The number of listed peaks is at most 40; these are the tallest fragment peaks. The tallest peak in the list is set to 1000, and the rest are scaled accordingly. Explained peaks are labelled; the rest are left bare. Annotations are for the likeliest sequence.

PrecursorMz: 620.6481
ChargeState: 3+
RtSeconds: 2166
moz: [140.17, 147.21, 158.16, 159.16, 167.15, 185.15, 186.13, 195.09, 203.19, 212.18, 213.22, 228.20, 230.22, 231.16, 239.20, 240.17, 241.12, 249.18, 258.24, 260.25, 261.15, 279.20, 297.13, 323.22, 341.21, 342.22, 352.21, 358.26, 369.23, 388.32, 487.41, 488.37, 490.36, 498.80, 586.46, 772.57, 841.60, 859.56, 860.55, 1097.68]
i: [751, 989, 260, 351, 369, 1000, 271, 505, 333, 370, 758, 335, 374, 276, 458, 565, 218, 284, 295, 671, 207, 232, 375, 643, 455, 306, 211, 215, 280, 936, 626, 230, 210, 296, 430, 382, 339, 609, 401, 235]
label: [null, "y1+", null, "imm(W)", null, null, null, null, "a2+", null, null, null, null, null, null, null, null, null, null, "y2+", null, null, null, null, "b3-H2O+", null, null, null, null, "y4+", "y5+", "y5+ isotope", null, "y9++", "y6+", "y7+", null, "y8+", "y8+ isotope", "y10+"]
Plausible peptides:
* ETQQEFTHSWVVGALK (0.99)
Calculated mass: 1858.9214 Da | Explained intensity: 41% | Cleavages seen: 9 of 15 | Protein: Uncharacterized protein LOC725324 isoform X1 (725324, A0A7M7FZG2) | Taxon: Apis mellifera | Neutral mass: 1858.922 Da | Order not fixed by the main ion series: E1-F6, G13-A14

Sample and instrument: This one is from Apis mellifera. Sample details: material: hemocytes; extract: cell-surface tryptic shaving peptides. Proteins were digested with trypsin. The instrument in this experiment was Orbitrap Exploris 240; ions were fragmented by HCD. MS2 resolution: low (0.5 m/z tolerance).